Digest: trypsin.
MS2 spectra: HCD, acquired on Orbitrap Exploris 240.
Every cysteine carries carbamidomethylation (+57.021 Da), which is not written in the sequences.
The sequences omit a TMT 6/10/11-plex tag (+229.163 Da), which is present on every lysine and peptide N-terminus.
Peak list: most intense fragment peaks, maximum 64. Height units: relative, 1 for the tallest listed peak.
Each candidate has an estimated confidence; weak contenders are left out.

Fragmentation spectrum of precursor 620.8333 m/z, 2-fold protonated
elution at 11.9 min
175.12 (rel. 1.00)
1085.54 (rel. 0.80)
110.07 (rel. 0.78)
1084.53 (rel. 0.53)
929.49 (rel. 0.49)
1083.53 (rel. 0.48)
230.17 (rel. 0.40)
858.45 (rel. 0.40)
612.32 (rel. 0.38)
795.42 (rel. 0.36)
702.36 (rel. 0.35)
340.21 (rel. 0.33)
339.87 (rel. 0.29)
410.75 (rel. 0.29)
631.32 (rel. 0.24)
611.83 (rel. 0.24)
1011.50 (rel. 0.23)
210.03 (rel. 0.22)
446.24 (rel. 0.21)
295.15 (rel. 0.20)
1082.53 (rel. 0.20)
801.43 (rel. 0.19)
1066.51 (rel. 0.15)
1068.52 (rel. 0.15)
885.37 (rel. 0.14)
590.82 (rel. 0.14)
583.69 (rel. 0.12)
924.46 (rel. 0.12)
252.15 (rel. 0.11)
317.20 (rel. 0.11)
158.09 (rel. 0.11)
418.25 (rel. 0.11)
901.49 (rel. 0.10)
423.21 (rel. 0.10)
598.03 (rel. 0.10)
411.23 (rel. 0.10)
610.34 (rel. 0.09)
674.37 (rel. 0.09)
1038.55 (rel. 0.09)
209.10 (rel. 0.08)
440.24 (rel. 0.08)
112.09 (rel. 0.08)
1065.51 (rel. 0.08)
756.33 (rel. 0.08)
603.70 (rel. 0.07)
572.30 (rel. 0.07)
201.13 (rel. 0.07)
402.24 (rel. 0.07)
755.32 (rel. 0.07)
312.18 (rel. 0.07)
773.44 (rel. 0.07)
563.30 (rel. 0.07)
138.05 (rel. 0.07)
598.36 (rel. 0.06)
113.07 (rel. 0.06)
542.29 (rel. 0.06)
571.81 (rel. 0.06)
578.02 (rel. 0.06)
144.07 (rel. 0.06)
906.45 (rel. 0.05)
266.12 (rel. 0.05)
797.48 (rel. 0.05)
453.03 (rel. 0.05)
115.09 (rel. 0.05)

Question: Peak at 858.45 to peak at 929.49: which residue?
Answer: The separation is 71.04, consistent with alanine (A) at residue mass 71.04.

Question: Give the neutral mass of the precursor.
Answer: 1239.652 Da [(m/z − 1.00728) × 2].

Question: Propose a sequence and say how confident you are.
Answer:
  SEGQAVGAHR | 99%

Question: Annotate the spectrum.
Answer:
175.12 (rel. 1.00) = y1
1085.54 (rel. 0.80) = ?
110.07 (rel. 0.78) = immonium H
1084.53 (rel. 0.53) = ?
929.49 (rel. 0.49) = b8
1083.53 (rel. 0.48) = ?
230.17 (rel. 0.40) = intact tag
858.45 (rel. 0.40) = b7
612.32 (rel. 0.38) = prec-NH3++
795.42 (rel. 0.36) = y8
702.36 (rel. 0.35) = b5
340.21 (rel. 0.33) = ?
339.87 (rel. 0.29) = ?
410.75 (rel. 0.29) = ?
631.32 (rel. 0.24) = b4
611.83 (rel. 0.24) = prec-H2O++
1011.50 (rel. 0.23) = ?
210.03 (rel. 0.22) = ?
446.24 (rel. 0.21) = b2
295.15 (rel. 0.20) = y2-NH3
1082.53 (rel. 0.20) = ?
801.43 (rel. 0.19) = b6
1066.51 (rel. 0.15) = ?
1068.52 (rel. 0.15) = ?
885.37 (rel. 0.14) = ?
590.82 (rel. 0.14) = ?
583.69 (rel. 0.12) = ?
924.46 (rel. 0.12) = y9
252.15 (rel. 0.11) = ?
317.20 (rel. 0.11) = b1
158.09 (rel. 0.11) = y1-NH3
418.25 (rel. 0.11) = a2
901.49 (rel. 0.10) = a8
423.21 (rel. 0.10) = y4-NH3
598.03 (rel. 0.10) = ?
411.23 (rel. 0.10) = ?
610.34 (rel. 0.09) = y6
674.37 (rel. 0.09) = a5
1038.55 (rel. 0.09) = ?
209.10 (rel. 0.08) = int(AH)
440.24 (rel. 0.08) = y4
112.09 (rel. 0.08) = immonium R-NH3
1065.51 (rel. 0.08) = ?
756.33 (rel. 0.08) = ?
603.70 (rel. 0.07) = ?
572.30 (rel. 0.07) = ?
201.13 (rel. 0.07) = ?
402.24 (rel. 0.07) = ?
755.32 (rel. 0.07) = ?
312.18 (rel. 0.07) = y2
773.44 (rel. 0.07) = a6
563.30 (rel. 0.07) = ?
138.05 (rel. 0.07) = ?
598.36 (rel. 0.06) = ?
113.07 (rel. 0.06) = ?
542.29 (rel. 0.06) = ?
571.81 (rel. 0.06) = ?
578.02 (rel. 0.06) = ?
144.07 (rel. 0.06) = ?
906.45 (rel. 0.05) = y9-H2O
266.12 (rel. 0.05) = int(GAH)
797.48 (rel. 0.05) = ?
453.03 (rel. 0.05) = ?
115.09 (rel. 0.05) = ?

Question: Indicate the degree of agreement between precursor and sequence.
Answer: Error -0.2 ppm vs. calculated m/z 620.8334.